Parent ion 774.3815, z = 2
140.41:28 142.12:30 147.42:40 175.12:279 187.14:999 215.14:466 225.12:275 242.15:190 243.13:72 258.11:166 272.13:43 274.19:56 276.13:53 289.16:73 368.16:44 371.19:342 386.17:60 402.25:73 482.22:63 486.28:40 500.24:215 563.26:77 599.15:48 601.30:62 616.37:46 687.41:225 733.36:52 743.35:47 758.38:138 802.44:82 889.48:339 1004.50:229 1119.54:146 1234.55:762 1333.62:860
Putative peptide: TIVDDDSDATIINR (0.99)
Modifications: none; Elemental formula: C63H106N18O27; Calculated monoisotopic mass: 1546.7475 Da; Precursor error: +0.6 ppm; Matched intensity: 68%; Cleavages seen: 10 of 13; Measured neutral mass: 1546.748 Da; Order taken from the database: T1-I2, A9-I11
Peak labels:
- 187.14: a2
- 1333.62: y12
- 1234.55: y11
- 215.14: b2
- 889.48: y8
- 175.12: y1
- 1004.50: y9
- 687.41: y6
- 1119.54: y10
- 802.44: y7
- 289.16: y2
- 402.25: y3
- 272.13: y2-NH3

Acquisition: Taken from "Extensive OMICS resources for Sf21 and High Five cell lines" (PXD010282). Species in the dataset: Spodoptera frugiperda and Trichoplusia ni. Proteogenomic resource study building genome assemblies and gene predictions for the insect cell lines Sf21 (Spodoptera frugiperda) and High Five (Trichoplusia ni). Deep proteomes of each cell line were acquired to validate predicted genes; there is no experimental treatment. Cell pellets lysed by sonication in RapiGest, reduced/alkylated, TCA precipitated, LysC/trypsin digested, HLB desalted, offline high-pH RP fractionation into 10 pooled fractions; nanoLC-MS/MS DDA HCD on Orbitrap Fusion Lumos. Sample conditions: strain: High Five; material: cells; extract: tryptic peptides, high pH reversed-phase prefractionated; method: MaxQuant Andromeda peak list, HCD FTMS. Protease: trypsin. The peak lists were processed by MaxQuant, which moves fragments of known charge to their 1+ m/z.